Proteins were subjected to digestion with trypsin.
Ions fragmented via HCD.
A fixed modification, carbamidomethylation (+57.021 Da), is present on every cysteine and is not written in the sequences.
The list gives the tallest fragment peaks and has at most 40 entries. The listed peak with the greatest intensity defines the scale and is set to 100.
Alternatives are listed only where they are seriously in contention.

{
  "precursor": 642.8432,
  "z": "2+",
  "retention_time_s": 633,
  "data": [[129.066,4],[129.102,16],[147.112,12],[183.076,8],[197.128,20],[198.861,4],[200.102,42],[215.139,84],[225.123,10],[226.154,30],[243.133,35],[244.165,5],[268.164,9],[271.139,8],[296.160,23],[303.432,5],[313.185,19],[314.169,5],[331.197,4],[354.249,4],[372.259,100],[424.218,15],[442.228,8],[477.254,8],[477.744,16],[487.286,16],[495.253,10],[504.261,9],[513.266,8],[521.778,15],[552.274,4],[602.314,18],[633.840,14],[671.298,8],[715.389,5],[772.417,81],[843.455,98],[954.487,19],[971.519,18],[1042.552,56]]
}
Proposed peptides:
#1 EIAQAGIDDPKK (70%)
#2 ELAQAGLDDPKK (30%)
I/L variants: identical fragment masses.
Measured neutral mass: 1283.672 Da
Interpreted peaks (best match):
m/z 372.26: y3
m/z 843.46: y8
m/z 215.14: a2
m/z 772.42: y7
m/z 1042.55: y10
m/z 200.10: internal AQ
m/z 243.13: b2
m/z 226.15: internal PK
m/z 296.16: b3-H2O
m/z 954.49: y9-NH3
m/z 313.19: internal IAQ
m/z 971.52: y9
m/z 602.31: y5
m/z 477.74: y9-NH3 2+
m/z 487.29: y4
m/z 129.10: y1-H2O
m/z 424.22: b4-H2O
m/z 521.78: y10 2+
m/z 633.84: p-H2O 2+
m/z 147.11: y1
m/z 225.12: b2-H2O
m/z 495.25: b5-H2O
m/z 477.25: y9-H2O 2+
m/z 513.27: b5
m/z 442.23: b4
m/z 271.14: internal AQA
m/z 314.17: b3
m/z 552.27: b6-H2O
m/z 129.07: internal AG
m/z 354.25: y3-H2O